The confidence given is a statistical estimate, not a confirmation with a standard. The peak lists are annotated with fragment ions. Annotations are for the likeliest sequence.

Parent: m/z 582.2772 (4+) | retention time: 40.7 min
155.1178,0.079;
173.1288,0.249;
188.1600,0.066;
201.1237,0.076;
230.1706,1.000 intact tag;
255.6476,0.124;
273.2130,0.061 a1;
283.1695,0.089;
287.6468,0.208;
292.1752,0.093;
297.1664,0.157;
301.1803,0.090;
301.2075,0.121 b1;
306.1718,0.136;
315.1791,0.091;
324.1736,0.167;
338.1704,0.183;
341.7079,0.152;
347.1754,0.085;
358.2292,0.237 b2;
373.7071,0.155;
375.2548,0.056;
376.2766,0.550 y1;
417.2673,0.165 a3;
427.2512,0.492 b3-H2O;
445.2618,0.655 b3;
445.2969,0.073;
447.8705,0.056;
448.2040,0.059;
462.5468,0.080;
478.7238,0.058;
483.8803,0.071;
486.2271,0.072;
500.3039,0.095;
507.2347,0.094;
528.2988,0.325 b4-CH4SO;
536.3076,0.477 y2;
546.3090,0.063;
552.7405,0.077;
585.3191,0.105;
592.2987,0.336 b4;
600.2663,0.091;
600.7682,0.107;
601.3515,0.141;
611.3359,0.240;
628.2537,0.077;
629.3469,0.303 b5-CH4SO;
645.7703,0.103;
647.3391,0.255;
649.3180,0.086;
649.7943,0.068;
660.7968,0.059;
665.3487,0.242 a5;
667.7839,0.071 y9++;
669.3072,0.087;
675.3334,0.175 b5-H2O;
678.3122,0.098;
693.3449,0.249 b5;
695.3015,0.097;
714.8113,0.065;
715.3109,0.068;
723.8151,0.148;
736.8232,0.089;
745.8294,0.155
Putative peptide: [TMT6plex]-AGSM[Oxidation]TVTVGETC[Carbamidomethyl]ALEC[Carbamidomethyl]K[TMT6plex] with a calcium ion in place of two protons (+37.947 Da) (unlocalised)
P(correct): 0.90
Protein: Titin (Ttn, A2ASS6); Neutral mass: 2325.080 Da

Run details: Species of origin: Mus musculus. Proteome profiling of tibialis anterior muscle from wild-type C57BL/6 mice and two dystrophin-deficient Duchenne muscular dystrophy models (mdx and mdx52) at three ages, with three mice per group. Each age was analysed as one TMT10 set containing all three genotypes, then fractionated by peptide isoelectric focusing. Conditions of this sample: strain: C57BL/6 background; material: tibialis anterior muscle; health: mixed: healthy and Duchenne muscular dystrophy models; time: 16 weeks of age; multiplexed genotypes: wild type, mdx, mdx52 (3 mice each); fraction: IEF fraction 54. The digestion used trypsin. MS/MS on Q Exactive, fragmentation by HCD.